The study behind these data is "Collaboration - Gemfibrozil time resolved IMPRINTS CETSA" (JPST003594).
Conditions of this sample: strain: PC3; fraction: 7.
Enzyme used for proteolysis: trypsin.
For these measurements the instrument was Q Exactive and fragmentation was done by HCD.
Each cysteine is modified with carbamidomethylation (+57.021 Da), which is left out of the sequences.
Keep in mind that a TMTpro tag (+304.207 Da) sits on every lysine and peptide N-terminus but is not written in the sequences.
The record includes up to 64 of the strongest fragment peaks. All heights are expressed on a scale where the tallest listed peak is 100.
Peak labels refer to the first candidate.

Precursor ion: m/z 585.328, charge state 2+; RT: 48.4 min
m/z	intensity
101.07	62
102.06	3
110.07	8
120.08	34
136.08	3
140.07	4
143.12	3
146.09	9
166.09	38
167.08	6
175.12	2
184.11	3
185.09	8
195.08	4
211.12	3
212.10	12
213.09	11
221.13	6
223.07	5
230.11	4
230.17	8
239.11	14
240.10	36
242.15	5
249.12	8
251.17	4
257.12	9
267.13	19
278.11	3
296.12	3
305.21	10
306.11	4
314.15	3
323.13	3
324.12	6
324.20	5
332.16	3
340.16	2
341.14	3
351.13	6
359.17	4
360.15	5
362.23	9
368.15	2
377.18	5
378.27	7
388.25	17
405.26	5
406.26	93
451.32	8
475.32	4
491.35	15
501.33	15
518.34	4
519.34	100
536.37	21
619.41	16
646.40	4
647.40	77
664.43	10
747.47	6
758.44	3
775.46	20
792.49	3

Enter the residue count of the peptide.
Length: 7 residues.

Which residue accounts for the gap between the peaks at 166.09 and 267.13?
A gap of 101.04 fits threonine (T), residue mass 101.05.

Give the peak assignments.
166.09,y1+ +F
267.13,y2+ +T
406.26,b1+ +T
519.34,b2+ +L
647.40,b3+ +Q
775.46,b4+ +Q
249.12,y2-H2O+
377.18,y3-H2O+
501.33,b2-H2O+
758.44,b4-NH3+
378.27,a1+
491.35,a2+
619.41,a3+
747.47,a4+
212.10,internal QT-H2O
230.11,internal QT
242.15,internal LQ
257.12,internal QQ
101.07,immonium Q
120.08,immonium F
305.21,cleaved tag

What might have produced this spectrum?
TLQQQTF
Match confidence: very strong, 99%
Also possible: none close